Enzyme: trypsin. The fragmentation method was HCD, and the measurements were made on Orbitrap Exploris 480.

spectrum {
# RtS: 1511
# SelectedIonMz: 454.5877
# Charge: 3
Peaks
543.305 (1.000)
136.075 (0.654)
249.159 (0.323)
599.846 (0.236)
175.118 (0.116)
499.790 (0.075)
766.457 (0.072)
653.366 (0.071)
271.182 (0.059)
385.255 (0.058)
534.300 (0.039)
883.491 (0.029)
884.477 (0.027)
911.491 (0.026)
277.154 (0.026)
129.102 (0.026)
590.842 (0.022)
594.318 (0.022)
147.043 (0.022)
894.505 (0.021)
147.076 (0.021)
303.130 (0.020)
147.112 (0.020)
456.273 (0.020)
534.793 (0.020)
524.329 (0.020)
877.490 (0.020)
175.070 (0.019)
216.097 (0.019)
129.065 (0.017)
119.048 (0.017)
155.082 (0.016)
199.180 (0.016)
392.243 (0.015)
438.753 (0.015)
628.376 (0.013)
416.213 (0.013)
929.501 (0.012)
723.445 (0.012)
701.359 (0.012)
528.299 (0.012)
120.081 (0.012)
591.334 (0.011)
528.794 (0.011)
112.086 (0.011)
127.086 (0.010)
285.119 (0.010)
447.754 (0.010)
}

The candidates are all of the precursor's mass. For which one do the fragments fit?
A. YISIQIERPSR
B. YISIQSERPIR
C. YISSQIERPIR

Candidate C. Count of matched b and y ions: 6 for A, 8 for B and 10 for C.

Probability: 0.99
Annotation: 175.118 (y1 +R); 385.255 (y3 +PI); 271.182 (y4^2 +R); 392.243 (y6^2 +IE); 456.273 (y7^2 +Q); 499.790 (y8^2 +S); 543.305 (y9^2 +S); 599.846 (y10^2 +I); 277.154 (b2 +YI); 594.318 (b10^2); 524.329 (y4-NH3); 653.366 (y5-NH3); 766.457 (y6-NH3); 894.505 (y7-NH3); 534.300 (y9-H2O^2); 534.793 (y9-NH3^2); 590.842 (y10-H2O^2); 591.334 (y10-NH3^2); 249.159 (a2); 147.076 (internal SS-CO); 175.070 (internal SS); 216.097 (internal SQ); 285.119 (internal SSQ-H2O); 303.130 (internal SSQ); 416.213 (internal ISSQ); 112.086 (imm. R-NH3); 136.075 (imm. Y)